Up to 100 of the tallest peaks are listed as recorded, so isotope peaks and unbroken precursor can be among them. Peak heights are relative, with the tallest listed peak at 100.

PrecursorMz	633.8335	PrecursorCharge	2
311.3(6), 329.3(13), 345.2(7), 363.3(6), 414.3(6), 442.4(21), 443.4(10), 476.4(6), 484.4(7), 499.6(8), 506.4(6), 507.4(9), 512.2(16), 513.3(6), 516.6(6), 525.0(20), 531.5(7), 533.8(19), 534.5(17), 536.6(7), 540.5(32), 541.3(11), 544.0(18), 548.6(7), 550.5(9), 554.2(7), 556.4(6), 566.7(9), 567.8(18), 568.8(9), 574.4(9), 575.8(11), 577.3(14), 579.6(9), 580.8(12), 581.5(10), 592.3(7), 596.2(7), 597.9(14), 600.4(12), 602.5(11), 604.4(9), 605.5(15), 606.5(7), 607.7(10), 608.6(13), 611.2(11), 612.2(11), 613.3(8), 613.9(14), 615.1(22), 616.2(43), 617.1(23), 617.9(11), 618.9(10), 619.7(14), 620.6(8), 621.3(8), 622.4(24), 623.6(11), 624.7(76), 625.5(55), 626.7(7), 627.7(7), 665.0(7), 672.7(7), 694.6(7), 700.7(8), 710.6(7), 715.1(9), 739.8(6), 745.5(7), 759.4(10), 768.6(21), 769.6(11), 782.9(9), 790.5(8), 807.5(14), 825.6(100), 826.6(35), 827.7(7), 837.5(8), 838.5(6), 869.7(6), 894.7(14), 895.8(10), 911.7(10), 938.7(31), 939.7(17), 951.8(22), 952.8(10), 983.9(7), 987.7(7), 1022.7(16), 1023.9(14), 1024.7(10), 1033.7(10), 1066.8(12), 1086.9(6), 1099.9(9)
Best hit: LSQLGYELESK
Posterior probability: 0.99
Other contenders: none in contention
Theoretical neutral mass: 1265.6503 Da
Intensity explained: 29%
Bonds covered: 8 of 10
Observed mass: 1265.652 Da
Residues the ladder does not order: L1-S2, S10-K11
Peak identities: 363.3 is y(3), 476.4 is y(4), 605.5 is y(5), 768.6 is y(6), 825.6 is y(7), 938.7 is y(8), 1066.8 is y(9), 329.3 is b(3), 442.4 is b(4), 499.6 is b(5), 1033.7 is b(9), 345.2 is y(3)-H2O, 311.3 is b(3)-H2O, 624.7 is prec-H2O²⁺, 606.5 is y(5) isotope, 769.6 is y(6) isotope, 826.6 is y(7) isotope, 939.7 is y(8) isotope

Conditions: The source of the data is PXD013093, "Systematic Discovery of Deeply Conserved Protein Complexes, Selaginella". Organism of origin: Selaginella moellendorffii. Experimental condition: run type: fraction series; material: green tissue; extract: native protein extract, size exclusion chromatography; fraction: SEC fraction 12. The proteins were cleaved with trypsin. What were the spectra measured on? Orbitrap Fusion Lumos. Fragment m/z values are accurate only to about 0.5.